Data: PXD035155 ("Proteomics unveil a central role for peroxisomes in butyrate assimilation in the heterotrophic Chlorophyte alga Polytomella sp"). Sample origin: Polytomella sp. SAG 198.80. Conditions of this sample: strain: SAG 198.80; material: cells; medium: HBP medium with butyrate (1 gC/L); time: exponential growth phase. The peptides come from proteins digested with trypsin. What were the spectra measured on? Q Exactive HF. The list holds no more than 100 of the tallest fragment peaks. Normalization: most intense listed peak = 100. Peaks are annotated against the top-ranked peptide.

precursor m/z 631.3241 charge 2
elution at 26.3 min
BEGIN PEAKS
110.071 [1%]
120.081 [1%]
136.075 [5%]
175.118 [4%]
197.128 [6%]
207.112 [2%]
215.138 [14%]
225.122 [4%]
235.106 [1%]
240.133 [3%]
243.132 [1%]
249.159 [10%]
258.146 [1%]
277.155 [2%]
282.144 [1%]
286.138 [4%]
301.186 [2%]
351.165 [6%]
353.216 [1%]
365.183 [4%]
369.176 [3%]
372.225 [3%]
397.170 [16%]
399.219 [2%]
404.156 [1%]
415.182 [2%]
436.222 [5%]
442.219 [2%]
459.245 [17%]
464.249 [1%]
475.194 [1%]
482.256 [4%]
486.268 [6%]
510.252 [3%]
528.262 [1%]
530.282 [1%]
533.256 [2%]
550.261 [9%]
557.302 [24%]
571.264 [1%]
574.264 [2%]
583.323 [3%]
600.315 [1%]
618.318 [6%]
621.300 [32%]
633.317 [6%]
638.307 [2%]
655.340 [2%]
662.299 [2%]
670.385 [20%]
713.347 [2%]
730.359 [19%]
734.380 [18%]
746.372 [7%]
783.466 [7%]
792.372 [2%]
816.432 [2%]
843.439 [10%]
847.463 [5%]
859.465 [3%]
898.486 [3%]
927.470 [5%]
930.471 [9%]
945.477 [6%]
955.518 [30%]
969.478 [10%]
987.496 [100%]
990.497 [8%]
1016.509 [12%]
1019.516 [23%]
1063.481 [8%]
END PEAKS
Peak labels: a2+ 215.14; b2-H2O+ 225.12; b2+ 243.13; b3-H2O+ 282.14; internal-IGD 286.14; y3-CH4SO+ 301.19; y3+ 365.18; b4-H2O+ 397.17; internal-IGDL 399.22; internal-ANAM[Oxidation] 404.16; b4+ 415.18; y4+ 436.22; y5-CH4SO+ 486.27; b5-H2O+ 510.25; b5+ 528.26; y5+ 550.26; y6-CH4SO+ 557.30; y6+ 621.30; y7-CH4SO+ 670.39; y7+ 734.38; y8-CH4SO+ 783.47; y8+ 847.46; y9-NH3+ 945.48; y10-CH4SO+ 955.52; y10+ 1019.52
Candidate: EIGDLIANAM[Oxidation]AK
Est. probability: 99%
Formula: C53H92N14O19S; Share of listed intensity explained: 44%; Bond coverage: 7 of 11; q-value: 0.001; Observed mass: 1260.634 Da; Residues the ladder does not order: E1-I2, G3-D4, M10-K12